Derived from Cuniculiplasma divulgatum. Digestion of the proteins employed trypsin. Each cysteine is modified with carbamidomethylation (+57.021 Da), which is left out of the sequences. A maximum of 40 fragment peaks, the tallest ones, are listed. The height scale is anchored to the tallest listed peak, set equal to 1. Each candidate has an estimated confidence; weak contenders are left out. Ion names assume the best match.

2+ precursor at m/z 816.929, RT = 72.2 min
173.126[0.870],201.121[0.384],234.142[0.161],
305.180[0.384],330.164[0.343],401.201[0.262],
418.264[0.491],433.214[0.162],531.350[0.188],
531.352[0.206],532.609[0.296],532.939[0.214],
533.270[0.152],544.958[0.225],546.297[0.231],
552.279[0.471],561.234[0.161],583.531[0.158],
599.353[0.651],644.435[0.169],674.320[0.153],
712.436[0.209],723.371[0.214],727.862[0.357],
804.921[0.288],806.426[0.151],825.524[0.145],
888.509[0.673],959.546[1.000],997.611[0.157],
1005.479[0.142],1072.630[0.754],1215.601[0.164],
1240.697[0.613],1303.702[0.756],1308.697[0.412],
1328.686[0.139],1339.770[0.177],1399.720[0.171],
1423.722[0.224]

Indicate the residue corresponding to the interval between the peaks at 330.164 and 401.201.
Observed difference: 71.037. Matching residue: alanine (A). Residue mass: 71.037.

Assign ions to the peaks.
234.142 = y2, 305.180 = y3, 418.264 = y4, 531.350 = y5, 644.435 = y6, 888.509 = y8, 959.546 = y9, 1072.630 = y10, 1303.702 = y12, 201.121 = b2, 330.164 = b3, 401.201 = b4, 561.234 = b5, 674.320 = b6, 1215.601 = b11, 1328.686 = b12, 1399.720 = b13, 173.126 = a2

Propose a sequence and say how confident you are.
SIEACLADEIILASK
Confidence in the match: 0.99

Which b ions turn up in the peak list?
b2, b3, b4, b5, b6, b11, b12 and b13.

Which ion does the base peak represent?
m/z 959.546 is due to y9, that is, the last 9 residues (ADEIILASK), charge 1+.